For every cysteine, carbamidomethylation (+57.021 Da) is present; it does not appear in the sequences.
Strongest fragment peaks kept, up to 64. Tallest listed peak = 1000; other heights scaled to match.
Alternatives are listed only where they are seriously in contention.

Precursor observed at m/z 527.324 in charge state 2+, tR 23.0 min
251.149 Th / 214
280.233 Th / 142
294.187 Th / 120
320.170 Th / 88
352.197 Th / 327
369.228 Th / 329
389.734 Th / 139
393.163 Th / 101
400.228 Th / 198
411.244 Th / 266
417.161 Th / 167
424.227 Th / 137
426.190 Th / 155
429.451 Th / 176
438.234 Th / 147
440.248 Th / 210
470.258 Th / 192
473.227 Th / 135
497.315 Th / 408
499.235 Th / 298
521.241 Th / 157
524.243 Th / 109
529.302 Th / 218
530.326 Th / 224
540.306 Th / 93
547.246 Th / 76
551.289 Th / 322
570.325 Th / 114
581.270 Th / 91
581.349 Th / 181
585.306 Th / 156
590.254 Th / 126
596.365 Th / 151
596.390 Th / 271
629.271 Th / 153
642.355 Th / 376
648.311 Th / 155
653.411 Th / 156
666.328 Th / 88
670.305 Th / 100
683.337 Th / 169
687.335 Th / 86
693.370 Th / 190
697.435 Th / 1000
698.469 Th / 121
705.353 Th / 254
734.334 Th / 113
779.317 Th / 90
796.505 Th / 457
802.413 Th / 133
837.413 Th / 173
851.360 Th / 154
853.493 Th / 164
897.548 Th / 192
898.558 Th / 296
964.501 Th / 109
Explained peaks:
369.228,y3 +PPR
497.315,y4 +K
596.390,y5 +V
697.435,y6 +T
796.505,y7 +V
897.548,y8 +T
352.197,y3-17
440.248,b5-18
Best match: GVTVTVKPPR 99%
Molecular formula: C47H84N14O13; Monoisotopic mass: 1052.6342 Da; Bonds covered: 6 of 9; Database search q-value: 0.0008; From protein: Subtilisin-like protease SBT1.6 (SBT1.6, O49607); Precursor neutral mass: 1052.633 Da; Residues the ladder does not order: G1-V2, P8-R10

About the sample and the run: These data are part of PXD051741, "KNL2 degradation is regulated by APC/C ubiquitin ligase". Species sampled: Arabidopsis thaliana. Conditions of this sample: extract: IgG bead affinity purification, in-gel tryptic digest. Proteins were proteolysed with trypsin. The peptides were measured on maXis.